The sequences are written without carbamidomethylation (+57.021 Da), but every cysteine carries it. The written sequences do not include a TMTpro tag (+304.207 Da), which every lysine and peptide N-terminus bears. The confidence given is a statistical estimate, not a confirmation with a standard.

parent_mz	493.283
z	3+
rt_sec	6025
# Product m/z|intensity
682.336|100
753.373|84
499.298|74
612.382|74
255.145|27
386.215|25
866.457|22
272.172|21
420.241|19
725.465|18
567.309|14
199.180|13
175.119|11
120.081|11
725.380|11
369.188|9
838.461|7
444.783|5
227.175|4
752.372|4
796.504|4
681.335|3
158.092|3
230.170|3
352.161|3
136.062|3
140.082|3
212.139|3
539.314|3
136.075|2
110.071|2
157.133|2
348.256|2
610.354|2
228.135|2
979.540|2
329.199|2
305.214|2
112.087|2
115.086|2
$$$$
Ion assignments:
175.119,y1+
272.172,y2+
386.215,y3+
499.298,y4+
612.382,y5+
725.465,y6+
796.504,y7+
420.241,b1+
567.309,b2+
682.336,b3+
753.373,b4+
866.457,b5+
979.540,b6+
158.092,y1-NH3+
255.145,y2-NH3+
369.188,y3-NH3+
539.314,a2+
725.380,a4+
838.461,a5+
199.180,internal-LL-CO
227.175,internal-LL
228.135,internal-IN
112.087,immonium R-NH3
120.081,immonium F
305.214,whole tag
Sequence: DFDALLINPR
Probability correct: 99%
Mods: only the fixed ones
Formula: C61[13C]7H109N15[15N]2O19
Monoisotopic mass: 1476.8261 Da
Matched intensity: 93%
Bonds covered: 9 of 9
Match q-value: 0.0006
Precursor neutral mass: 1476.827 Da

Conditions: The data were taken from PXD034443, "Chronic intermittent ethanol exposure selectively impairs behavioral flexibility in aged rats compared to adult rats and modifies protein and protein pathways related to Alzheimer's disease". The sample was taken from Rattus norvegicus. Experimental condition: material: hippocampus; time: young adult (8 weeks old at start); extract: phosphopeptide enrichment; tmt mix: ethanol gavage and water gavage rats; fraction: 10. Peptides were generated by digestion with trypsin. Analysis was carried out on Q Exactive HF.